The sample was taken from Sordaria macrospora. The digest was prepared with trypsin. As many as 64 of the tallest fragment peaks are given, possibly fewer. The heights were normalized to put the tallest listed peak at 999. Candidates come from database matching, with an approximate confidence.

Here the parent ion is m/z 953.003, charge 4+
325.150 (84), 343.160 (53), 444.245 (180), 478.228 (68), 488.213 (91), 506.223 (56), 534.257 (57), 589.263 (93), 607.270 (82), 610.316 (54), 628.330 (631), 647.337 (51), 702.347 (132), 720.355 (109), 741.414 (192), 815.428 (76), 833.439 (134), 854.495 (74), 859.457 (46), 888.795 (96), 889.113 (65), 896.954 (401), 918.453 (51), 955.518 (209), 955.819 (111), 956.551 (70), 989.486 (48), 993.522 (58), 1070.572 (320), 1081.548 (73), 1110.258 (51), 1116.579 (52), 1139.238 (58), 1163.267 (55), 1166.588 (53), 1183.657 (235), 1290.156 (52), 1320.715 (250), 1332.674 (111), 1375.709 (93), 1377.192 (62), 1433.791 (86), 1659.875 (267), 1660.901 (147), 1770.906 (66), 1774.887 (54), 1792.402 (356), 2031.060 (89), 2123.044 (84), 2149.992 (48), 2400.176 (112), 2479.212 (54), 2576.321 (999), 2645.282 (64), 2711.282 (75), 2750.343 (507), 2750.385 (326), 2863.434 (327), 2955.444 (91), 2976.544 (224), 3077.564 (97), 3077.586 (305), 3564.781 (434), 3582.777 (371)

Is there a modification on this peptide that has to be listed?
Nope.

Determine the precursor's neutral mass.
(m/z − 1.00728) × 4 = 3807.983 Da.

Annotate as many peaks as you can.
{"444.245": "y4", "628.330": "y6", "741.414": "y7", "854.495": "y8", "1070.572": "y10", "1183.657": "y11", "1320.715": "y12", "1433.791": "y13", "1659.875": "y15", "2031.060": "y18", "1166.588": "y21++", "2576.321": "y23", "859.457": "y23+++", "2750.385": "y25", "1375.709": "y25++", "2863.434": "y26", "2976.544": "y27", "3077.586": "y28", "3582.777": "y33", "833.439": "b8", "610.316": "y6-H2O", "1770.906": "y16-H2O", "3564.781": "y33-H2O", "815.428": "b8-H2O", "343.160": "int(PASS)", "506.223": "int(PASSY)", "607.270": "int(PASSYT)"}

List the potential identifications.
{"LLPASSYTLLSSPFTAENKEPEIHLDTLLPSPEAK": 0.99}

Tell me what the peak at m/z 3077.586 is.
m/z 3077.586 is identified as y28, representing the last 28 residues (TLLSSPFTAENKEPEIHLDTLLPSPEAK), charge 1+.

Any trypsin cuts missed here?
1; cleavage was missed after K19.

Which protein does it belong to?
Survival protein SurE-like phosphatase/nucleotidase domain-containing protein (SMACR_03377, A0A8S8ZWI1), residues 403 to 437.

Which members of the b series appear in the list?
b8.